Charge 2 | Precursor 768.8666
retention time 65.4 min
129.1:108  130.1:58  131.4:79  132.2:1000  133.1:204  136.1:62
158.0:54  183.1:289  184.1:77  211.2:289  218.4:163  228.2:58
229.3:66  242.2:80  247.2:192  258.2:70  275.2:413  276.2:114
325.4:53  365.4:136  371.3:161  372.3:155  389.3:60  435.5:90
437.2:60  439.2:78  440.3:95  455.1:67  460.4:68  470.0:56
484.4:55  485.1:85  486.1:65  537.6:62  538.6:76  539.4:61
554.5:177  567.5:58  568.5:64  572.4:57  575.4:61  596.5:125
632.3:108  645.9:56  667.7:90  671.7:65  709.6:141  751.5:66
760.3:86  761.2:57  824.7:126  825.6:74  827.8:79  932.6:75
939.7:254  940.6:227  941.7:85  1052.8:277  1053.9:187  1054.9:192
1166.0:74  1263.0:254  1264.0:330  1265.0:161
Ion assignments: 218.4 -> y2+ | 365.4 -> y3+ | 596.5 -> y5+ | 709.6 -> y6+ | 824.7 -> y7+ | 939.7 -> y8+ | 1052.8 -> y9+ | 1263.0 -> y11+ | 632.3 -> y11++ | 275.2 -> b2+ | 941.7 -> b8+ | 258.2 -> b2-NH3+ | 247.2 -> a2+ | 760.3 -> precursor-H2O++ | 825.6 -> y7+ isotope | 1053.9 -> y9+ isotope
Possible identities:
1. NC(cam)PLIDN(deam)IC(cam)AFAK | 0.98
PTMs: carbamidomethylation on C2, deamidation on N7 and carbamidomethylation on C9 | Calculated monoisotopic mass: 1535.7112 Da | Precursor error: +4.8 ppm | Share of listed intensity explained: 32% | Protein: long-chain-fatty-acid--CoA ligase (ACSL4, A0A0B8RW50) | Neutral mass: 1535.719 Da | Order not shown by the fragments: N1-C2, P3-L4, C9-A10, A12-K13

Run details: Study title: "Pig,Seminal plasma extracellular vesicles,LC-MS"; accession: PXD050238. Species sampled: Sus scrofa domesticus. Experimental condition: strain: Yorkshire; material: seminal plasma extracellular vesicles; extract: ultracentrifugation-isolated vesicles, urea lysis, FASP trypsin digest. Protease used: trypsin. Acquisition details: instrument Orbitrap Fusion, fragmentation HCD. Fragments were measured at unit resolution, so match them within 0.5 m/z.